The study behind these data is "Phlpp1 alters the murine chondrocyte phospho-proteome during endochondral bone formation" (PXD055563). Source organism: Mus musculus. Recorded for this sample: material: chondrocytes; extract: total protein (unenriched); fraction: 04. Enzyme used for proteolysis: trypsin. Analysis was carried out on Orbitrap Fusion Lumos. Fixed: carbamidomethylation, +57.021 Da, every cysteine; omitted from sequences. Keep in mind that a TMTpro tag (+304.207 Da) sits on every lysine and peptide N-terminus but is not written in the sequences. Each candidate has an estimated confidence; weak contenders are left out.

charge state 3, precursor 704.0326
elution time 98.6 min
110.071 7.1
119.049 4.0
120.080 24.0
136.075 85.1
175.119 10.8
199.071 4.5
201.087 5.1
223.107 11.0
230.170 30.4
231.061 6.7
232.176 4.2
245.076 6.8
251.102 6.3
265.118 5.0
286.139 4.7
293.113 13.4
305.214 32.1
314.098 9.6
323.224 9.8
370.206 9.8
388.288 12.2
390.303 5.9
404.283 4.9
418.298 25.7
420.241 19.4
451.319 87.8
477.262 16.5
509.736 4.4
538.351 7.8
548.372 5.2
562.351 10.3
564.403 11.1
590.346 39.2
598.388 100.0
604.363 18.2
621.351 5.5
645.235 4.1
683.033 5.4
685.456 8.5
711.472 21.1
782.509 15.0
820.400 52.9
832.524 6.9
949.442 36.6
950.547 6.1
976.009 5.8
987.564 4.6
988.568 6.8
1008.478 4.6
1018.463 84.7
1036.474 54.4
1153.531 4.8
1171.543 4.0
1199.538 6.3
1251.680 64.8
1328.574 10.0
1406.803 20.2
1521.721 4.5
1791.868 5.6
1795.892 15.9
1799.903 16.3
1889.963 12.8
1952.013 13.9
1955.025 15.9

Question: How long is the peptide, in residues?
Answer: 13 amino acid residues.

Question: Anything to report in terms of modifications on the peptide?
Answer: None.

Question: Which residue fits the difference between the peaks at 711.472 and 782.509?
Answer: Spacing 71.037 -> alanine (A), residue mass 71.037.

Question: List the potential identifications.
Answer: DGIDDESYEAIFK (near certain)

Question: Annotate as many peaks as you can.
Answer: Imm-F (120.080) | Imm-Y (136.075) | int EA (201.087) | int SY-CO (223.107) | int DD (231.061) | int DE (245.076) | int SY (251.102) | int YE-CO (265.118) | int GID (286.139) | int YE (293.113) | cleaved tag (305.214) | b1 (420.241) | y1 (451.319) | b2 (477.262) | a3 (562.351) | b3 (590.346) | y2 (598.388) | y3 (711.472) | y4 (782.509) | b5 (820.400) | b6 (949.442) | a7 (1008.478) | b7-H2O (1018.463) | b7 (1036.474) | a8 (1171.543) | b8 (1199.538) | b9 (1328.574)